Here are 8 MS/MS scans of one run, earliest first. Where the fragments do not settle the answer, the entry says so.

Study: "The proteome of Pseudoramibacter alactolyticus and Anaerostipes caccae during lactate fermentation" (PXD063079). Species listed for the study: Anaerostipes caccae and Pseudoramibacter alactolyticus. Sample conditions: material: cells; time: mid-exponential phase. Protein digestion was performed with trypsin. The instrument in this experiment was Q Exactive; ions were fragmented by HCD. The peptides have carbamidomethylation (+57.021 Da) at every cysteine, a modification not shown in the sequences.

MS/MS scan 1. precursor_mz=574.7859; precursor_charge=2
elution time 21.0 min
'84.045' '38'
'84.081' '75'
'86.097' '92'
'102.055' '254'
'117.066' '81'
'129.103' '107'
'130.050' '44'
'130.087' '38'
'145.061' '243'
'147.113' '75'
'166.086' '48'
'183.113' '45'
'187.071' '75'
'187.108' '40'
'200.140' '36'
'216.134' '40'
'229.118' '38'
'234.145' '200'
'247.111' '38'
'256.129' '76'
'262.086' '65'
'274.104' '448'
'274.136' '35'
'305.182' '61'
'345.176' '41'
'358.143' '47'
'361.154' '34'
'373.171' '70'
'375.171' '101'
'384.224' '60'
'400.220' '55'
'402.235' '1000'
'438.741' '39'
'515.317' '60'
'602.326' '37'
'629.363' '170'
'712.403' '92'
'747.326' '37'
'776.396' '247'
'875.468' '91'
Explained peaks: y1 +K at 147.113, y2 +S at 234.145, y3 +A at 305.182, y4 +P at 402.235, y5 +I at 515.317, y6 +N at 629.363, y7 +M[+15.9949] at 776.396, y8 +V at 875.468, b2 +SG at 145.061, b3 +E at 274.104, b4 +V at 373.171, b7 +M[+15.9949]NI at 747.326, y1-H2O at 129.103, y1-NH3 at 130.087, y2-H2O at 216.134, y4-H2O at 384.224, y7-CH4SO at 712.403, a2 at 117.066, a4 at 345.176, GE internal at 187.071, EV internal at 229.118, VM[+15.9949] internal at 247.111, PAS internal at 256.129, M[+15.9949]N internal at 262.086, VM[+15.9949]N internal at 361.154, M[+15.9949]NI internal at 375.171, immonium E-H2O at 84.045, immonium K-NH3 at 84.081, immonium L/I at 86.097, immonium E at 102.055
Sequence: SGEVM[+15.9949]NIPASK [0.99]
Calculated monoisotopic mass: 1147.5543 Da

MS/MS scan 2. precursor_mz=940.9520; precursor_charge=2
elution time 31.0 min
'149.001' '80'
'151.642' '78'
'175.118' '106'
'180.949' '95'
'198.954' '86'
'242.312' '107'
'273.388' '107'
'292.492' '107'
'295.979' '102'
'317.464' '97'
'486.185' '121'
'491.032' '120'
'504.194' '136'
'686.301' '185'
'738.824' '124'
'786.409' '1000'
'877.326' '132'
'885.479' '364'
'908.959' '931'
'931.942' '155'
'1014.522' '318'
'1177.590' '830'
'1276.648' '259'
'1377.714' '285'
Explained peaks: y1 +R at 175.118, y8 at 786.409, y9 +V at 885.479, y10 +E at 1014.522, y11 +Y at 1177.590, y12 +V at 1276.648, y13 +T at 1377.714, b5 at 504.194, b5-H2O at 486.185, b7-H2O at 686.301, parent-H2O^2 at 931.942
Sequence: TDTGETVYEVPAAGDSIR [0.90]
Calculated monoisotopic mass: 1879.8800 Da

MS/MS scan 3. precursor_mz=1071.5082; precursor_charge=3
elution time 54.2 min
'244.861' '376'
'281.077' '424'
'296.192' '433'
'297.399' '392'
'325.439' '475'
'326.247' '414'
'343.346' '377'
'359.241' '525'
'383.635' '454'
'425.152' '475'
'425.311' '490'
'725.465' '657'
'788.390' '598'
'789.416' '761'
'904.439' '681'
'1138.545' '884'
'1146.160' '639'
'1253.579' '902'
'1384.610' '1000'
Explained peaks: y3 +AIR at 359.241, y7 at 789.416, y8 +D at 904.439, y10 +YA at 1138.545, y11 +D at 1253.579, y12 +M at 1384.610, b3 +VIL at 326.247, b4 +V at 425.311, b7 +TQA at 725.465
Sequence: VILVTQAPKDM[+15.9949]VEEMQMDYADSVEDAIR [0.50]; else VILVTQAPKDMVEEM[+15.9949]QMDYADSVEDAIR [0.40]
The fragments leave the site open.

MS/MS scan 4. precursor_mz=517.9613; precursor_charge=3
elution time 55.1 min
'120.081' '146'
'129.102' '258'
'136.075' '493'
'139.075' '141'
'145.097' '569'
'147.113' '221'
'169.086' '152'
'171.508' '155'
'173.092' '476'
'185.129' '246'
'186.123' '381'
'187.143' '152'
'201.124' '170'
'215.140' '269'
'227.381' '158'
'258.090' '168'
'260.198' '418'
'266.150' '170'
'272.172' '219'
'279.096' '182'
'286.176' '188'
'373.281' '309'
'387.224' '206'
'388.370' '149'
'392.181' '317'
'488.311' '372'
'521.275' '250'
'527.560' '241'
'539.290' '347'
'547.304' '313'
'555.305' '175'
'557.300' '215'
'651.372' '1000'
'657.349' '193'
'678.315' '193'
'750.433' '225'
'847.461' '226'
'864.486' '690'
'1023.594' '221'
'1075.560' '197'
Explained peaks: y1 +K at 147.113, y2 +L at 260.198, y3 +I at 373.281, y3^2 at 187.143, y4 +D at 488.311, y5 +Y at 651.372, y6 +V at 750.433, y7 +N at 864.486, b2 +TA at 173.092, b3 +L at 286.176, b4 +T at 387.224, y1-H2O at 129.102, y7-NH3 at 847.461, a2 at 145.097, AL internal at 185.129, LT internal at 215.140, YD internal at 279.096, YDI internal at 392.181, immonium Y at 136.075
Sequence: TALTSTINVYDILK [0.99]
Calculated monoisotopic mass: 1550.8556 Da

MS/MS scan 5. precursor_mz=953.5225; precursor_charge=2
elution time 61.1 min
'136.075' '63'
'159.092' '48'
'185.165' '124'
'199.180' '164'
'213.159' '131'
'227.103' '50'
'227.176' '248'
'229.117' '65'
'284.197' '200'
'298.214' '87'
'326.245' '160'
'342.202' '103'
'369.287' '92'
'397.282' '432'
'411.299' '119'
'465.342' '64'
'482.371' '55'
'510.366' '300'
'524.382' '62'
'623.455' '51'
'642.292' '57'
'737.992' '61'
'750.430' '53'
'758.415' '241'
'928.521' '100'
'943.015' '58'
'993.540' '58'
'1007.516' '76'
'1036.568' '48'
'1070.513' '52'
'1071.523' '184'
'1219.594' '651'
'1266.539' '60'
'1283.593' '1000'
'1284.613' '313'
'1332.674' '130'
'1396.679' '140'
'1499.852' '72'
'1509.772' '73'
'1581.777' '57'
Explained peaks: y9 at 1071.523, y11 +PD at 1283.593, y12 +L at 1396.679, y13 +L at 1509.772, b2 +II at 227.176, b3 +V at 326.245, b4 +A at 397.282, b5 +L at 510.366, b6 +L at 623.455, y9-CH4SO at 1007.516, y11-CH4SO at 1219.594, y12-CH4SO at 1332.674, a2 at 199.180, a4 at 369.287, a5 at 482.371, IV-CO internal at 185.165, IV internal at 213.159, IVA internal at 284.197, ALL internal at 298.214, immonium Y at 136.075
Sequence: IIVALLPDTGDRYLSM[+15.9949]L [0.90]
Calculated monoisotopic mass: 1905.0281 Da

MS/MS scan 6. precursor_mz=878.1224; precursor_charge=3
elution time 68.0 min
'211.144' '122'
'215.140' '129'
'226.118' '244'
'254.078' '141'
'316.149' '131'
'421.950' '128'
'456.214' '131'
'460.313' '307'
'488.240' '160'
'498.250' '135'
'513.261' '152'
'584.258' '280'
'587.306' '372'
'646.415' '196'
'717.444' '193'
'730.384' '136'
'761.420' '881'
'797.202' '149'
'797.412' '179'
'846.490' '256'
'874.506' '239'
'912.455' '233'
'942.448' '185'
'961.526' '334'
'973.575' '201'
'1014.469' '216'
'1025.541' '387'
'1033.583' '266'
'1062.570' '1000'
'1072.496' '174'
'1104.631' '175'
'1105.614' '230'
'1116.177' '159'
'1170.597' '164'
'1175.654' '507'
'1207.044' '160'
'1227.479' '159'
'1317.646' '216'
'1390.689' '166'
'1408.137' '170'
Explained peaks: y4 at 460.313, y6 +SV at 646.415, y7 +A at 717.444, y8 +E at 846.490, y9 +D at 961.526, y10 +T at 1062.570, y11 +L at 1175.654, b5 at 488.240, b6 +V at 587.306, b9 +PEE at 942.448, TDV internal at 316.149, PEEID internal at 584.258
Sequence: TGITDVPEEIDSSLLTDEASVSLLK [0.90]
Calculated monoisotopic mass: 2631.3378 Da

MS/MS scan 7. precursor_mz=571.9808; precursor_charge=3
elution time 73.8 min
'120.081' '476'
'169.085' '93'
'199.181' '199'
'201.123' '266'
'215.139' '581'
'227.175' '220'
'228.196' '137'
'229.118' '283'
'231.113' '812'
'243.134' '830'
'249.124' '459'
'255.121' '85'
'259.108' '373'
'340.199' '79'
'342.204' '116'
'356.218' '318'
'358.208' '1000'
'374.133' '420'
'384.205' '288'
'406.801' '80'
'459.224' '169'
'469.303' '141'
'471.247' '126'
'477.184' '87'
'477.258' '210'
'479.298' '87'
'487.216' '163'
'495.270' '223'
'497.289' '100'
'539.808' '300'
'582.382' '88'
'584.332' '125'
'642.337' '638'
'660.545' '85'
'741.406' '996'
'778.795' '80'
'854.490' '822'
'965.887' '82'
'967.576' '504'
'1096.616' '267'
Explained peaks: y3 +PNK at 358.208, y4 +H at 495.270, y5 +F at 642.337, y6 +V at 741.406, y7 +L at 854.490, y8 +L at 967.576, y9 +E at 1096.616, y3-H2O at 340.199, y4-H2O at 477.258, y9-H2O^2 at 539.808, b2-H2O at 259.108, b3-H2O at 374.133, b4-H2O at 487.216, a2 at 249.124, LL-CO internal at 199.181, DL-CO internal at 201.123, LE-CO internal at 215.139, LL internal at 227.175, DL internal at 229.118, LE internal at 243.134, DLL internal at 342.204, LLE internal at 356.218, VFH internal at 384.205, LLEL internal at 469.303, DLLE internal at 471.247, LVFH internal at 497.289, immonium F at 120.081
Sequence: EFDLLELLVFHPNK [0.99]
Calculated monoisotopic mass: 1712.9138 Da

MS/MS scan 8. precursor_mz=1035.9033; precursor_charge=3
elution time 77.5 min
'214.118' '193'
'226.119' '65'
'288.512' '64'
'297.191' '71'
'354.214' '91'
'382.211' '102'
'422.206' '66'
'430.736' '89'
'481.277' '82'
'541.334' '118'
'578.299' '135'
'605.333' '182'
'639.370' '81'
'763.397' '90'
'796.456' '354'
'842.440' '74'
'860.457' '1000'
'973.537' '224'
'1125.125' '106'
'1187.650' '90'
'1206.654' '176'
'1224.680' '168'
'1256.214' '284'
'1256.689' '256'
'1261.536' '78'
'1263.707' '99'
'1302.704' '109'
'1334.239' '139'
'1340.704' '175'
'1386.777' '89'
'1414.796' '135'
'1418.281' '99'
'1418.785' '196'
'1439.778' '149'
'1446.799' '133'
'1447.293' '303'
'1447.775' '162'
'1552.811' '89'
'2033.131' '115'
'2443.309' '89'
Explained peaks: y5 at 605.333, y7 +GT at 763.397, y7^2 at 382.211, y8 +P at 860.457, y8^2 at 430.736, y9 +L at 973.537, y11 +DV at 1187.650, y22^2 at 1206.654, y23^2 +V at 1256.214, y25^2 +GV at 1334.239, y27^2 +PA at 1418.281, y28^2 +G at 1446.799, b2 +NV at 214.118, y5-CH4SO at 541.334, y8-CH4SO at 796.456, y8-H2O at 842.440, y28-CH4SO^2 at 1414.796, b5-NH3 at 422.206, b7-NH3 at 578.299, GPA internal at 226.119, y27^2 13C at 1418.785, y28^2 13C at 1447.293
Sequence: NVGPAGVVVAVIREDLITDDVLPGTPTM[+15.9949]LK [0.90]
Calculated monoisotopic mass: 3104.6791 Da